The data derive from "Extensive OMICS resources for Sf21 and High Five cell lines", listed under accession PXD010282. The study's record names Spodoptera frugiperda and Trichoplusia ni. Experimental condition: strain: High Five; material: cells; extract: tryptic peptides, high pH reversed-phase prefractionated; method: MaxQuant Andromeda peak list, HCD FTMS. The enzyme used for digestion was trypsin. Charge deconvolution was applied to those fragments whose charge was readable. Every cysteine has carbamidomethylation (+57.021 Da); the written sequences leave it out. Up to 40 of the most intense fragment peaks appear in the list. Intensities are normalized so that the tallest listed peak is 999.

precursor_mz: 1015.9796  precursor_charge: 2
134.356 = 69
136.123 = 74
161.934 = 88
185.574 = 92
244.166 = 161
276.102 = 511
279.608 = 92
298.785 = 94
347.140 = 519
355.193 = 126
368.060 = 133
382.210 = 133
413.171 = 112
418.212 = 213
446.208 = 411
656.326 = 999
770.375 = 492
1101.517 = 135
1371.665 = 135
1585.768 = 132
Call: GAM[Oxidation]AVVDGNVM[Oxidation]AINPGEEPK, 0.90
Modifications: oxidation on M3 and oxidation on M11
Precursor mass error: -0.1 ppm
Share of listed intensity explained: 86%
Backbone bonds with an ion: 8 of 19
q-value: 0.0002
Order not fixed by the main ion series: G1-M3, V6-D7, G8-V10, M11-I13, P15-E18, P19-K20
Fragment annotation:
134.356 = 69 <?>
136.123 = 74 <?>
161.934 = 88 <?>
185.574 = 92 <?>
244.166 = 161 <y2>
276.102 = 511 <b3>
279.608 = 92 <?>
298.785 = 94 <?>
347.140 = 519 <b4>
355.193 = 126 <y3-H2O>
368.060 = 133 <?>
382.210 = 133 <b5-CH4SO>
413.171 = 112 <int. PGEE>
418.212 = 213 <a5>
446.208 = 411 <b5>
656.326 = 999 <y6>
770.375 = 492 <y7>
1101.517 = 135 <y10>
1371.665 = 135 <y13>
1585.768 = 132 <y15>